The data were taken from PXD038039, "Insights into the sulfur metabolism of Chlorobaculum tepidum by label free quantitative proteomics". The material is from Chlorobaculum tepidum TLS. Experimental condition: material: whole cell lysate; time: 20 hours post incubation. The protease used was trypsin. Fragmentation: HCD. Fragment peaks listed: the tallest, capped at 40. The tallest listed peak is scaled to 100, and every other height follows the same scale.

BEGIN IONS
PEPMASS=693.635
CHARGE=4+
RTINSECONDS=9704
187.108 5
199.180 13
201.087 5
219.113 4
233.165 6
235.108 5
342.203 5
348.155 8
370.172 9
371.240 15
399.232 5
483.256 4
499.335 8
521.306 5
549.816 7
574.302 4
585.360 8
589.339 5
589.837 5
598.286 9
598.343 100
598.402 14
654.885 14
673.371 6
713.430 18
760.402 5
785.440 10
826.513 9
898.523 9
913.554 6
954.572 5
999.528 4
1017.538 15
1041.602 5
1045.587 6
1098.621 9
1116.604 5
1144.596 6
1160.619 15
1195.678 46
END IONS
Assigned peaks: [(371.240, "y3"), (499.335, "y4"), (598.402, "y5"), (713.430, "y6"), (826.513, "y7"), (954.572, "y8"), (1041.602, "y9"), (521.306, "y9^2"), (1098.621, "y10"), (549.816, "y10^2"), (1195.678, "y11"), (598.343, "y11^2"), (399.232, "y11^3"), (654.885, "y12^2"), (574.302, "b6"), (673.371, "b7"), (760.402, "b8"), (1017.538, "b11"), (1116.604, "b12"), (589.339, "y11-H2O^2"), (999.528, "b11-H2O"), (187.108, "int(VS)"), (201.087, "int(EA)"), (219.113, "int(AF)"), (348.155, "int(EAF)"), (370.172, "int(PGSQ)"), (483.256, "int(PGSQI)"), (598.286, "int(PGSQID)"), (589.837, "y11-H2O^2+i")]
Proposed peptide: VKGGMTVSLSGVEAFLPGSQIDVKPVR - 0.99
PTMs: none | Molecular formula: C123H207N33O37S | Intensity explained: 80% | Protein: 30S ribosomal protein S1 (rpsA, Q8KFN4) | Species: Chlorobaculum tepidum | Precursor neutral mass: 2770.511 Da
Further peaks fit a co-eluting peptide: LIDFLEAPLVEK (2+, m/z 693.90): b3 342.203, y5 585.360, y7 785.440, y8 898.523, y9 1045.587, y10 1160.619